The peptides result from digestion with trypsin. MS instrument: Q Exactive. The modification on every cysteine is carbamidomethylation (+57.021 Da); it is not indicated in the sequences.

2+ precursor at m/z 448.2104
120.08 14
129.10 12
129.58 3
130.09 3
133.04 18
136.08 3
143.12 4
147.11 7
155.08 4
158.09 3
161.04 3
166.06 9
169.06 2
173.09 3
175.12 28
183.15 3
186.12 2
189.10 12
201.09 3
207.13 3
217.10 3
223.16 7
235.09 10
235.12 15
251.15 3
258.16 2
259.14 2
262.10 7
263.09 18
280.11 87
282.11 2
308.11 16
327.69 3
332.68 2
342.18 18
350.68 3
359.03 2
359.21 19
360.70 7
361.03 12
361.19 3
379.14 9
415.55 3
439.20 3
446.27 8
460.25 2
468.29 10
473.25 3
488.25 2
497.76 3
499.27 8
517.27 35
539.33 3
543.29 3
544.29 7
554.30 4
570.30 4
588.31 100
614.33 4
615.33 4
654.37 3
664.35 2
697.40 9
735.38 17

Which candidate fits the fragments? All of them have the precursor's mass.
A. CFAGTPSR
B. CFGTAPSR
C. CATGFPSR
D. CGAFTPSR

Best fit: A
Series b and y, matched ions: 9 for A, 5 for B, 4 for C and 4 for D.

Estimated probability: 0.99
Fragment assignments: y1 at 175.12; y3 at 359.21; y4 at 460.25; y5 at 517.27; y5++ at 259.14; y6 at 588.31; y7 at 735.38; b2 at 308.11; b3 at 379.14; y1-NH3 at 158.09; y3-NH3 at 342.18; y5-H2O at 499.27; y6-H2O at 570.30; a1 at 133.04; a2 at 280.11; precursor-H2O++ at 439.20; immonium F at 120.08